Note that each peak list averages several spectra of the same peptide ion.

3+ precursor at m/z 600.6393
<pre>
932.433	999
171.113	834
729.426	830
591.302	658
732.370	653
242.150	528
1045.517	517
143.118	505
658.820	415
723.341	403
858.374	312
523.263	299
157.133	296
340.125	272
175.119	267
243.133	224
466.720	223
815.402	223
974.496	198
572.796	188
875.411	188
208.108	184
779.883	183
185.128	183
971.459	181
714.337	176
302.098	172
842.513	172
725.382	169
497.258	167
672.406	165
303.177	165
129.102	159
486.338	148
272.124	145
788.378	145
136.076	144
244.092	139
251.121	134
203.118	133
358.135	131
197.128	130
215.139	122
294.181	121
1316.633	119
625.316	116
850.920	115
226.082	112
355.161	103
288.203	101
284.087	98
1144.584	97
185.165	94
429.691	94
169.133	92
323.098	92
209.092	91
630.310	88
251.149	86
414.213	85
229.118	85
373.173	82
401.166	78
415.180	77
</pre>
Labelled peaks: 175.119: y1 +R, 303.177: y3 +GA, 497.258: y4 +H[Carbamidomethyl], 625.316: y5 +Q, 788.378: y6 +Y, 875.411: y7 +S, 932.433: y8 +G, 466.720: y8++, 1045.517: y9 +L, 523.263: y9++, 1144.584: y10 +V, 572.796: y10++, 630.310: y11++ +D, 1316.633: y12 +G, 658.820: y12++, 723.341: y13++ +E, 779.883: y14++ +L, 815.402: y15++ +A, 850.920: y16++ +A, 171.113: b2 +VA, 242.150: b3 +A, 714.337: y13-H2O++, 143.118: a2, 157.133: int AL-CO, 185.128: int AL, 215.139: int LE-CO, 243.133: int LE, 272.124: int GDV, 284.087: int EGD-H2O, 302.098: int EGD, 401.166: int EGDV, 415.180: int LEGD, 136.076: immonium Y
Best hit: VAALEGDVLGSYQH[Carbamidomethyl]GAR
Estimated probability: 0.99
Modifications: carbamidomethylation on H14
Molecular formula: C77H122N24O26
Monoisotopic mass: 1798.8962 Da
Share of listed intensity explained: 59%
Cleavages seen: 15 of 16
Protein match: Elongation factor Ts (tsf, P0A6P1)
Order not shown by the fragments: G15-A16

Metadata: Sample organism: Escherichia coli. Peptide fragmentation: HCD.